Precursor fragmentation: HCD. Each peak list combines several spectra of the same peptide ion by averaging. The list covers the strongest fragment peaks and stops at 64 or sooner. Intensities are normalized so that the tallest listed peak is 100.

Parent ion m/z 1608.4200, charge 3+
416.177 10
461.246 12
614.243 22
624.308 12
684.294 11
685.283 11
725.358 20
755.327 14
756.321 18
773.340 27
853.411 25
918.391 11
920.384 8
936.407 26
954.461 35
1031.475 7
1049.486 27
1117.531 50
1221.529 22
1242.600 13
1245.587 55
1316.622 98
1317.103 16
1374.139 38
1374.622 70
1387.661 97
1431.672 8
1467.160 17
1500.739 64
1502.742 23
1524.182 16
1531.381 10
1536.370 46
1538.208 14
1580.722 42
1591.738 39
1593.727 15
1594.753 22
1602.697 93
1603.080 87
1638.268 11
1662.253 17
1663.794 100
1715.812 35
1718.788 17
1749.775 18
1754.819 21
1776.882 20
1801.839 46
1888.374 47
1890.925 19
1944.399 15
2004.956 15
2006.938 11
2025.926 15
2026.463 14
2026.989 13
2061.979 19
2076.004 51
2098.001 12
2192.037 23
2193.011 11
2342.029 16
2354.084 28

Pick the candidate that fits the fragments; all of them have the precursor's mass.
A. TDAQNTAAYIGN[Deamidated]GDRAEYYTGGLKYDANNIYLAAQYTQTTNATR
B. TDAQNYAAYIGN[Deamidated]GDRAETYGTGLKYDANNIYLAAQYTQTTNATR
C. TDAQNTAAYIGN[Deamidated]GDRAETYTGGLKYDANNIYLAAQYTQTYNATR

Best fit: C
How many b and y ions does each candidate match? 11 for A, 3 for B and 34 for C.

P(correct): 99%
Peak identities: 416.177 b4 | 461.246 y4 | 614.243 b6-NH3 | 624.308 y5 | 684.294 b7-H2O | 685.283 b7-NH3 | 725.358 y6 | 755.327 b8-H2O | 756.321 b8-NH3 | 773.340 b8 | 853.411 y7 | 918.391 b9-H2O | 936.407 b9 | 954.461 y8 | 1031.475 b10-H2O | 1049.486 b10 | 1117.531 y9 | 1221.529 b12 | 1245.587 y10 | 1316.622 y11 | 1317.103 b25^2 | 1374.622 b26^2 | 1387.661 y12 | 1467.160 b28^2 | 1500.739 y13 | 1524.182 b29^2 | 1536.370 y42^3 | 1580.722 b30^2 | 1593.727 y28-NH3^2 | 1662.253 b31^2 | 1663.794 y14 | 1715.812 y30^2 | 1718.788 b32^2 | 1749.775 b17 | 1776.882 y15 | 1801.839 y32^2 | 1890.925 y16 | 1944.399 y35^2 | 2004.956 y17 | 2025.926 y36^2 | 2076.004 y18 | 2342.029 b23 | 2354.084 y20